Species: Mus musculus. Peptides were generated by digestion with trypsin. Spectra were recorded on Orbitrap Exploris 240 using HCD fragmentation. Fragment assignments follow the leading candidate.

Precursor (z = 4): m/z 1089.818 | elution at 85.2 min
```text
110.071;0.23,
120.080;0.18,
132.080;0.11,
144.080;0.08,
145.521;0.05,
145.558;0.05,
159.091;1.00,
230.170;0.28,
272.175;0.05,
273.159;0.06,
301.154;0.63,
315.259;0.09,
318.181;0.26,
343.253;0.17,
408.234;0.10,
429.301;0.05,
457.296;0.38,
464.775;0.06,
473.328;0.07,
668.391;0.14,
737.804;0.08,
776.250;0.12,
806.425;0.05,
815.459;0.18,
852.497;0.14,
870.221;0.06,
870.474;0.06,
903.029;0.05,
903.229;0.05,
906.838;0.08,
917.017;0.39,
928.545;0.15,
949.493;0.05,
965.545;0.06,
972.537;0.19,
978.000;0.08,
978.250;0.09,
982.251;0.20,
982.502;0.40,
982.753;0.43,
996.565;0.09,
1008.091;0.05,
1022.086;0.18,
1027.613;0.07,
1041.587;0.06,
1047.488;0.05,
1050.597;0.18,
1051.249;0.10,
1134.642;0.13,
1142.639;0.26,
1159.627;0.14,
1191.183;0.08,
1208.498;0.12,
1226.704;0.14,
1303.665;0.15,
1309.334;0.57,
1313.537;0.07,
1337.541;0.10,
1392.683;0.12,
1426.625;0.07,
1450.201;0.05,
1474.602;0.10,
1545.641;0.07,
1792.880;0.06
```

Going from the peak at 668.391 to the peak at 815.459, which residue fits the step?
The match is phenylalanine (F): gap 147.068, residue mass 147.068.

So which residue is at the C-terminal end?
The residue is leucine or isoleucine (L/I).

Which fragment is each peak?
110.071 = H immonium, 120.080 = F immonium, 159.091 = W immonium, 230.170 = intact tag, 315.259 = a1, 318.181 = y2, 343.253 = b1, 429.301 = a2, 457.296 = b2, 668.391 = b4, 815.459 = b5, 852.497 = b11^2, 906.838 = b21^3, 917.017 = b12^2, 928.545 = b6, 965.545 = b13^2, 996.565 = b23^3, 1022.086 = b14^2, 1027.613 = b7, 1041.587 = b15-18^2, 1050.597 = b15^2, 1134.642 = b17^2, 1142.639 = b8, 1159.627 = b28^3, 1191.183 = b18^2, 1226.704 = b19^2, 1309.334 = b32^3

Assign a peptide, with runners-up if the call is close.
- [TMT6plex]-LNPNFLVDFGK[TMT6plex]EPLGPALAHELRYPGGDC[Carbamidomethyl]SSDIWI, probability 0.99

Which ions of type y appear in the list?
y2.

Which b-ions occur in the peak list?
b1, b2, b4, b5, b6, b7, b8, b11, b12, b13, b14, b15, b17, b18, b19, b21, b23, b28 and b32.

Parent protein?
Selenium-binding protein 2 (Selenbp2, Q63836), residues 438 to 472; it is shared, with other genes numbering 1.

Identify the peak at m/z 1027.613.
At m/z 1027.613 the ion is b7, which denotes the first 7 residues (LNPNFLV), charge 1+.